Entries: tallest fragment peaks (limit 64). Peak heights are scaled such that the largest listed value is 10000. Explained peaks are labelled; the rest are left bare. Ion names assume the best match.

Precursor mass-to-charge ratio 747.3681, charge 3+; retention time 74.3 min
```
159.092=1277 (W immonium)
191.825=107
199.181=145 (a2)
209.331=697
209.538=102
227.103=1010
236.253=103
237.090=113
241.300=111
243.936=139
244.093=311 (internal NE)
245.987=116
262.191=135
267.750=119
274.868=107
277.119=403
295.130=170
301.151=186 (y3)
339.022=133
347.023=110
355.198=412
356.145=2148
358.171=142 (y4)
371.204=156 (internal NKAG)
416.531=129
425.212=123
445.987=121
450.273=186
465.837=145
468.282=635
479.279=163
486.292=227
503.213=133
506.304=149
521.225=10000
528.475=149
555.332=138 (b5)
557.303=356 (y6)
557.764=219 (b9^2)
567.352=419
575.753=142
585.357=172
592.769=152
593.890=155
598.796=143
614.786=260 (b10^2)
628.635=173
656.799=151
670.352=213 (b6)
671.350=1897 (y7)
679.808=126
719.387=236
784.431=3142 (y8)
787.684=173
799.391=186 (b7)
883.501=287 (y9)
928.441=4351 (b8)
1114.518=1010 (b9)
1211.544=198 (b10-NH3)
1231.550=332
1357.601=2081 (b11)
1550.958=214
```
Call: IIRGDDEEWNEVLNKAGPNA (prob. 0.99)
Chemical formula: C96H150N28O34 | Calculated mass: 2239.0869 Da | Matched intensity: 44% | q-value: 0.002 | Protein's organism: Homo sapiens | Precursor neutral mass: 2239.082 Da

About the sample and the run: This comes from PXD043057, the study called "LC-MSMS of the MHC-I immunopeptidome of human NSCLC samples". Source species: Homo sapiens. Sample details: material: lung tumor tissue; clinical group: non-small cell lung carcinoma; extract: MHC class I immunoprecipitation (W6/32), eluted peptides. There was no protease digestion in this experiment. Spectra were acquired on orbitrap.